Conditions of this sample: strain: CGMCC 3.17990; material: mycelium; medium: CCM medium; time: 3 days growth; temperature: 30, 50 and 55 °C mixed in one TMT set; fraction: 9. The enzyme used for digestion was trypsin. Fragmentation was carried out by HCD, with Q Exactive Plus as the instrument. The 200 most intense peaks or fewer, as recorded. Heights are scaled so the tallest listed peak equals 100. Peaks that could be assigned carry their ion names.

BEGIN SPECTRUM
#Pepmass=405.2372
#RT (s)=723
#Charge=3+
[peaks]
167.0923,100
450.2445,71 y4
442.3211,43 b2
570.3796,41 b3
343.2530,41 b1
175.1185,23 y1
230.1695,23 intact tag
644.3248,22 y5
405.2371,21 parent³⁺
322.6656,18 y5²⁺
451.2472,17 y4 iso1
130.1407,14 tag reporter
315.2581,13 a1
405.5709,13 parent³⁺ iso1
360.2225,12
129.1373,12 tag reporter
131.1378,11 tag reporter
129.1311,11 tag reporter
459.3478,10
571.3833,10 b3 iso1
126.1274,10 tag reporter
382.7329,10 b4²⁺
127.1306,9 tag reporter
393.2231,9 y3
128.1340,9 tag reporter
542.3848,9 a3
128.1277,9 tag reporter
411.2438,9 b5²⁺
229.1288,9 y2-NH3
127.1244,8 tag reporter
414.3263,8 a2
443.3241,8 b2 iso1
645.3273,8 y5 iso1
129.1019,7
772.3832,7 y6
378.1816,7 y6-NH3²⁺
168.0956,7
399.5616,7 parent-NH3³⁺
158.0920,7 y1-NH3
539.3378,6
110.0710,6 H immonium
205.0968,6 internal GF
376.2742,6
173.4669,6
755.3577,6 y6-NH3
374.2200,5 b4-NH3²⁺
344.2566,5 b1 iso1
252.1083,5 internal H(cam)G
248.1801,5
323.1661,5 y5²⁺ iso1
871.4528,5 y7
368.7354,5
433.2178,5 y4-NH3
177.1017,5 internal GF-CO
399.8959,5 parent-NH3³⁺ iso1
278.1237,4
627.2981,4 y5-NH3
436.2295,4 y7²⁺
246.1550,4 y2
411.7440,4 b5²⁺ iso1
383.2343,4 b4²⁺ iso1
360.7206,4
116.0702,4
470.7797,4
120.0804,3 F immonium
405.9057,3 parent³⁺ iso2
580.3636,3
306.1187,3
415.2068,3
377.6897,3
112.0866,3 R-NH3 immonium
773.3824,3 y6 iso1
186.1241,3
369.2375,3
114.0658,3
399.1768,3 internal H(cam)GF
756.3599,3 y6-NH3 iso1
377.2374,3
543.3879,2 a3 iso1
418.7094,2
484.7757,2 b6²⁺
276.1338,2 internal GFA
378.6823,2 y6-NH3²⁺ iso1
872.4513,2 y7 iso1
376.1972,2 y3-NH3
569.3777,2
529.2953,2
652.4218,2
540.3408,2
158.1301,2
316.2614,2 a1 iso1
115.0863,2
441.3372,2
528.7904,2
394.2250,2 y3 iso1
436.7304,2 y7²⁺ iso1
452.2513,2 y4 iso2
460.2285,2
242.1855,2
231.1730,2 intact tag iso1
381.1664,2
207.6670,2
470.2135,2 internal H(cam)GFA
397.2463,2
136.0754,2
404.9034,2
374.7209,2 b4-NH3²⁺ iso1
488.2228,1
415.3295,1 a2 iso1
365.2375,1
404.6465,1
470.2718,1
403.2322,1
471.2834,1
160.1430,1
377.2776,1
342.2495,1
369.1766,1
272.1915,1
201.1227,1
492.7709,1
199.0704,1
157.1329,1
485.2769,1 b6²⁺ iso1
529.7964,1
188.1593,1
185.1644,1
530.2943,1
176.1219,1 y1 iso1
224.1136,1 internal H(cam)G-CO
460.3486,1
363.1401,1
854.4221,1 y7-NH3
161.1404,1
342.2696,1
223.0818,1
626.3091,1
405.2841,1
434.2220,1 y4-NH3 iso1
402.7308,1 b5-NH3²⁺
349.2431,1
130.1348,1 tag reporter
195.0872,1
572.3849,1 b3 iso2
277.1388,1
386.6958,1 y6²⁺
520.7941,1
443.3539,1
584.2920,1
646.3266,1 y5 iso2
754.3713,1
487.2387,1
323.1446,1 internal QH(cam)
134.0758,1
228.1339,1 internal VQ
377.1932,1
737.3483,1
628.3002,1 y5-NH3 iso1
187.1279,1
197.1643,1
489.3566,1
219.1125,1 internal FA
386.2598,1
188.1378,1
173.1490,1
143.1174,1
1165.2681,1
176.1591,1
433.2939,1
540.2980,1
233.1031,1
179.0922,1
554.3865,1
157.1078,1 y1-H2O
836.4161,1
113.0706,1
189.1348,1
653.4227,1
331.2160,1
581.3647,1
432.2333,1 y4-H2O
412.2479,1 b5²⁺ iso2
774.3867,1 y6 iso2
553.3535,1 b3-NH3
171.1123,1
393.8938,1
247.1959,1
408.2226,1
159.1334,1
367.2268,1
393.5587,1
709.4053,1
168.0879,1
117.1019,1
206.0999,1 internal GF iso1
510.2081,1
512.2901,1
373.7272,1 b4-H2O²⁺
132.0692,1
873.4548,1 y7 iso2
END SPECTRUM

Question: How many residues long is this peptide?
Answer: Residue count: 8.

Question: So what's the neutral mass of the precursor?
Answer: Using (m/z − 1.00728) × 3, the mass is 1212.690 Da.

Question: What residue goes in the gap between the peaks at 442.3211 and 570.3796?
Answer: Gap: 128.0585 | Match: glutamine (Q) | Residue mass: 128.0586

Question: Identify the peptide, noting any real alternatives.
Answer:
1. (tmt)-LVQH(cam)GFAR (prob. 90%)

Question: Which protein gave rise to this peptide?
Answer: Glucose-6-phosphate 1-epimerase (CTHT_0058850, G0SCY8, Chaetomium thermophilum), residues 102 to 109.

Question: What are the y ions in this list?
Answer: y1, y2, y3, y4, y5, y6 and y7.